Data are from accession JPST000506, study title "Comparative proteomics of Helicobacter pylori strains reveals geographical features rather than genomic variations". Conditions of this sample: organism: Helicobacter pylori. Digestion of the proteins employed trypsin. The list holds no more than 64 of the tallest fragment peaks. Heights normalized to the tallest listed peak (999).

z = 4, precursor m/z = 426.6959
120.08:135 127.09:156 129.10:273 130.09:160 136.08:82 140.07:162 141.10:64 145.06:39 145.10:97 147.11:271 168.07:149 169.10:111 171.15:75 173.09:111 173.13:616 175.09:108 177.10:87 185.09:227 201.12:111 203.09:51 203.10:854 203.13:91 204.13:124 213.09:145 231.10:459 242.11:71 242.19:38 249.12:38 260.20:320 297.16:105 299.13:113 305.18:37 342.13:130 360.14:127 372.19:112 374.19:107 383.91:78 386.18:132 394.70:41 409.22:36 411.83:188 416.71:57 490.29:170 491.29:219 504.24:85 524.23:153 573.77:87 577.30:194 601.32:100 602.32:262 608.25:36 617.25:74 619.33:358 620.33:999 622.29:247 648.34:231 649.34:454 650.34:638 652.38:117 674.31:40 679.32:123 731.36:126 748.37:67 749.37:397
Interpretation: GSAMNPVDHPH[Carbamidomethyl]GGGEGK
Confidence: 15%
Also possible: GSAMNPVDH[Carbamidomethyl]PHGGGEGK, probability 10%; GSAMNPVDHPHGGGE[Carbamidomethyl]GK, probability 5%; none of these, probability 70%
Measured neutral mass: 1702.754 Da
Peak identities for the first candidate:
y1-18	129.10
y1-17	130.09
b2	145.06
y1	147.11
y2	204.13
y4-18	372.19
y6	504.24
y10^2	524.23
y11^2	573.77
y12^2	622.29
y13^2	679.32